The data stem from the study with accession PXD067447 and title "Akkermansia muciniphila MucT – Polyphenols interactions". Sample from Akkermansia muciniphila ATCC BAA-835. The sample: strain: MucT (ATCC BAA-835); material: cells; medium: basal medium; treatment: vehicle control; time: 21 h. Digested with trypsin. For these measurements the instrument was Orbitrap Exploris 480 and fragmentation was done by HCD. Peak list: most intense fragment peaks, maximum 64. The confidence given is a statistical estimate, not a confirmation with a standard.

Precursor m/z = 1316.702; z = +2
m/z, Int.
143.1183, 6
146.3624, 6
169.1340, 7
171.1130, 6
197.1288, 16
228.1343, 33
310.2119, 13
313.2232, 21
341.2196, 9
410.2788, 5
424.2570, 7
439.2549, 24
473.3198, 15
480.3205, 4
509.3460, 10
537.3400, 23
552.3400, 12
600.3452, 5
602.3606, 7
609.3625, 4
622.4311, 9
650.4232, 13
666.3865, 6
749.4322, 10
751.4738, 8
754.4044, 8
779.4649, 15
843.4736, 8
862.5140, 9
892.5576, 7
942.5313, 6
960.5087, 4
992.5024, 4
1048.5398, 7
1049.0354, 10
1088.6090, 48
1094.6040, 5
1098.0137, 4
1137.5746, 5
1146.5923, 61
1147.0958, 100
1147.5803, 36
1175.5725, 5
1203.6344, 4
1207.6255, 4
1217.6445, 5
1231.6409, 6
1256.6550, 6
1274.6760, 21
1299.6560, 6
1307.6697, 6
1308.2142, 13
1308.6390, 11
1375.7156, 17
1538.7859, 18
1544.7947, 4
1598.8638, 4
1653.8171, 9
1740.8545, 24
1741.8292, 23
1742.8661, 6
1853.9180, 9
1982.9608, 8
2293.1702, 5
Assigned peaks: 143.12 [a2], 169.13 [internal PV-CO], 171.11 [b2], 197.13 [internal PV], 228.13 [b3], 310.21 [internal LPV], 313.22 [a4], 341.22 [b4], 439.25 [internal PVIE], 473.32 [y4], 509.35 [a6], 537.34 [b6], 552.34 [internal PVIEI], 602.36 [y5], 622.43 [a7], 650.42 [b7], 749.43 [y6], 751.47 [a8], 779.46 [b8], 862.51 [y7], 892.56 [b9], 1048.54 [y18++], 1049.04 [y18++ isotope], 1088.61 [y9], 1094.60 [b11], 1137.57 [y20-H2O++], 1146.59 [y20++], 1147.10 [y20++ isotope], 1217.64 [y10], 1231.64 [y22++], 1256.66 [y11-H2O], 1274.68 [y11], 1375.72 [y12], 1538.79 [y13], 1544.79 [b15], 1653.82 [y14], 1740.85 [y15], 1853.92 [y16], 1982.96 [y17]
Peptide matches:
1. GLGLPVIEISDYTGEPELFEGRLK, confident, 99%
Modified residues: none; Elemental formula: C120H190N28O38; Monoisotopic mass: 2631.3796 Da; Share of listed intensity explained: 77%; Backbone bonds with an ion: 17 of 23; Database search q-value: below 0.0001; Observed mass: 2631.389 Da; Stretches of unproven order: G1-L2, P5-V6, P16-E17, G21-K24